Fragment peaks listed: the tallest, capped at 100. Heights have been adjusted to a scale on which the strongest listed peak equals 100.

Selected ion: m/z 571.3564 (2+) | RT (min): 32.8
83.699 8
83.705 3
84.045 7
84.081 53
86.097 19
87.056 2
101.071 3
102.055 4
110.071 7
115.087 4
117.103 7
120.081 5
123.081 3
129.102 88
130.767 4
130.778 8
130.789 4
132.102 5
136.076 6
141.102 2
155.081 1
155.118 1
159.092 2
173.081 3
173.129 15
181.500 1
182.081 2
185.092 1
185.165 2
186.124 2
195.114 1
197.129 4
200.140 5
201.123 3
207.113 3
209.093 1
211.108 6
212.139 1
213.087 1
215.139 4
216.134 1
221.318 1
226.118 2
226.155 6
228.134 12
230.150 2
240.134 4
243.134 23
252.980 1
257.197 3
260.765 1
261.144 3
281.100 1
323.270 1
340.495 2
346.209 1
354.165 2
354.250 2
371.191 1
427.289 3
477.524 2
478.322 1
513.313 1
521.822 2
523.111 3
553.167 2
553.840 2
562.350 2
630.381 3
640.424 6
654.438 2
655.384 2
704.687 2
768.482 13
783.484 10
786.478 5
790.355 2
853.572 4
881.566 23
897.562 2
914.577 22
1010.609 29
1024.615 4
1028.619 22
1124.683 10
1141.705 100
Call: VQKRKQLEL (99%)
Modifications: none | Monoisotopic mass: 1140.6979 Da | Mass error: +0.3 ppm | Bonds covered: 8 of 8 | Protein match: Non-POU domain-containing octamer-binding protein (NONO, Q15233) | Taxon: Homo sapiens | Residues whose order the peaks leave open: none
Assigned peaks: 84.045 [imm E-18], 84.081 [imm K-17], 86.097 [imm L/I], 101.071 [imm Q], 102.055 [imm E], 132.102 [y1], 200.140 [a2], 211.108 [b2-17], 228.134 [b2], 243.134 [y2-18], 261.144 [y2], 371.191 [int(QLE)], 513.313 [y8-17^2], 521.822 [y8^2], 562.350 [p-18^2], 630.381 [y5], 640.424 [b5], 768.482 [b6], 786.478 [y6], 853.572 [a7], 881.566 [b7], 914.577 [y7], 1010.609 [b8], 1141.705 [p]

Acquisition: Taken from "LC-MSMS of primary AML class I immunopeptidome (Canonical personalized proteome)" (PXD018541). This one is from Homo sapiens. Recorded for this sample: material: leukemic blasts; clinical group: acute myeloid leukemia; extract: MHC class I peptides. Undigested sample; no protease applied. The mass spectrometer used for acquisition was Q Exactive HF.